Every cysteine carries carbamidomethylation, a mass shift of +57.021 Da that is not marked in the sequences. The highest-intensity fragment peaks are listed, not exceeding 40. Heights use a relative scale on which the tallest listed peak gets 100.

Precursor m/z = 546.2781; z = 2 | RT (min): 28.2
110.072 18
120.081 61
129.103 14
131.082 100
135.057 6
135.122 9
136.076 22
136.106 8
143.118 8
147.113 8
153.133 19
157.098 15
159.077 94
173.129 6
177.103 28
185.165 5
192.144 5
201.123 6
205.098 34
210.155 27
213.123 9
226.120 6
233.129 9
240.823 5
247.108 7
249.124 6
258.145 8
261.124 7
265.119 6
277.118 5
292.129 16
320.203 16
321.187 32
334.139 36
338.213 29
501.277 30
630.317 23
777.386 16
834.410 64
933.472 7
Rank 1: SAVGFEYQGK[Label:13C(6)]
P(correct): 99%
Modifications: a heavy SILAC label on K10
Error: +2.4 ppm
Intensity explained: 87%
Backbone bonds with an ion: 8 of 9
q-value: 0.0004
Taxon: Mus musculus
Observed mass: 1090.542 Da
Order taken from the database: S1-A2
Ions assigned:
110.072 18 ?
120.081 61 Imm-F
129.103 14 int. VG-CO
131.082 100 a2
135.057 6 ?
135.122 9 y1-H2O
136.076 22 Imm-Y
136.106 8 y1-NH3
143.118 8 ?
147.113 8 ?
153.133 19 y1
157.098 15 int. VG
159.077 94 b2
173.129 6 ?
177.103 28 int. GF-CO
185.165 5 ?
192.144 5 y2-H2O
201.123 6 ?
205.098 34 int. GF
210.155 27 y2
213.123 9 ?
226.120 6 ?
233.129 9 ?
240.823 5 ?
247.108 7 ?
249.124 6 int. FE-CO
258.145 8 b3
261.124 7 ?
265.119 6 ?
277.118 5 int. FE
292.129 16 int. YQ
320.203 16 y3-H2O
321.187 32 y3-NH3
334.139 36 int. GFE
338.213 29 y3
501.277 30 y4
630.317 23 y5
777.386 16 y6
834.410 64 y7
933.472 7 y8

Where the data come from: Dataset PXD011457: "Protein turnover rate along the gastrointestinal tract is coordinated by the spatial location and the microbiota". The sample comes from Mus musculus. Sample details: treatment: germ-free. Peptides were generated by digestion with trypsin. The peptide ions were fragmented by HCD.